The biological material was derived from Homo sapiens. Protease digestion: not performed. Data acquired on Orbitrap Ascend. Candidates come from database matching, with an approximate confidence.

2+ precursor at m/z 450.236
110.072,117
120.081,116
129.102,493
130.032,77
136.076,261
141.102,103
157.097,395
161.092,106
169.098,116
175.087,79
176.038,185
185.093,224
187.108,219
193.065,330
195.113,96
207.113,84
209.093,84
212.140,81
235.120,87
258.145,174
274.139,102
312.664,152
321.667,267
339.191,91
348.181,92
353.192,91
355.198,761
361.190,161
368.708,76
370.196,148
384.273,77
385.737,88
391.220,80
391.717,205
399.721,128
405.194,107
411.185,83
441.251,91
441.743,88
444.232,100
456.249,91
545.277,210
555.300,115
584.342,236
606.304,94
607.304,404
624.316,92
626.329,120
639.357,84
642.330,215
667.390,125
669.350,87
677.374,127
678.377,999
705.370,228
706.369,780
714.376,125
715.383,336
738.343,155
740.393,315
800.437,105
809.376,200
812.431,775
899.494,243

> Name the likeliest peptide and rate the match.
#1 SPMKTPPAA (99%)

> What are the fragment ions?
161.092 is y2 | 258.145 is y3 | 355.198 is y4 | 456.249 is y5 | 584.342 is y6 | 715.383 is y7 | 812.431 is y8 | 185.093 is b2 | 444.232 is b4 | 545.277 is b5 | 642.330 is b6 | 321.667 is b6++ | 370.196 is b7++ | 624.316 is b6-H2O | 312.664 is b6-H2O++ | 361.190 is b7-H2O++ | 157.097 is a2 | 555.300 is int. PMKTP

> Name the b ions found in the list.
b2, b4, b5, b6 and b7.

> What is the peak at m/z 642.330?
Peak at m/z 642.330, assigned b6: the first 6 residues (SPMKTP), charge 1+.

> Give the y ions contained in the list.
y2, y3, y4, y5, y6, y7 and y8.